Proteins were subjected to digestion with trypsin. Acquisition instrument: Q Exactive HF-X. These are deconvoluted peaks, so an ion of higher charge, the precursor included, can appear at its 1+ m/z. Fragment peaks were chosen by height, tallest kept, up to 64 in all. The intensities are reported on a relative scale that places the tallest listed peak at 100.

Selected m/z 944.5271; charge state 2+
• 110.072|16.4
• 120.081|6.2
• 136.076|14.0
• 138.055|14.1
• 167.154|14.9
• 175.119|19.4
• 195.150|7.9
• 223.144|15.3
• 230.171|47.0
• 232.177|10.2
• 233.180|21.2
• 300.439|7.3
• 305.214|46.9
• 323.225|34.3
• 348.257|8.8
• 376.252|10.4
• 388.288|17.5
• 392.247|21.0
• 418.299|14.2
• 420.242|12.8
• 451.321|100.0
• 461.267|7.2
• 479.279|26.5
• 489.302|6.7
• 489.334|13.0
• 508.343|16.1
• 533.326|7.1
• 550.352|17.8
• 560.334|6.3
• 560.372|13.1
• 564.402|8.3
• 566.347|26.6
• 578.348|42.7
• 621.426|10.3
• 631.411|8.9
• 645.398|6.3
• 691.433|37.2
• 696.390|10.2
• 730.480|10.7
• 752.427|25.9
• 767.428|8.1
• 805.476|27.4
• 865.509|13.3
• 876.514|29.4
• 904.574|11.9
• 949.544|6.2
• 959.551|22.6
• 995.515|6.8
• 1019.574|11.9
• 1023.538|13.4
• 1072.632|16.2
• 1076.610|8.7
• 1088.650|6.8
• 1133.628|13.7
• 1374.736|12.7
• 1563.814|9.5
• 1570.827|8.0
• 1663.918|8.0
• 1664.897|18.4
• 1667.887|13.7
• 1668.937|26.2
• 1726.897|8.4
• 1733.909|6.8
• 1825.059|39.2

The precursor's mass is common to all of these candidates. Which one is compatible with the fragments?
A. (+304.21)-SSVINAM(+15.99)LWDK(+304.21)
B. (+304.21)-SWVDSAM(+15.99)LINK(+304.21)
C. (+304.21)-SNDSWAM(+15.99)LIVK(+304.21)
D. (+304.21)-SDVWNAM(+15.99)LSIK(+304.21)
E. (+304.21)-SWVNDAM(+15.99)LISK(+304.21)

Select A ((+304.21)-SSVINAM(+15.99)LWDK(+304.21)).

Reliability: 0.99
Peak identities: 451.321 = y1 +K(+304.21), 566.347 = y2 +D, 752.427 = y3 +W, 865.509 = y4 +L, 392.247 = b1 +(+304.21)-S, 479.279 = b2 +S, 578.348 = b3 +V, 691.433 = b4 +I, 805.476 = b5 +N, 876.514 = b6 +A, 1023.538 = b7 +M(+15.99), 995.515 = y5-NH3, 1133.628 = y7-CH4SO, 696.390 = y9-H2O^2, 461.267 = b2-H2O, 560.334 = b3-H2O, 959.551 = b7-CH4SO, 1072.632 = b8-CH4SO, 550.352 = a3, 305.214 = whole tag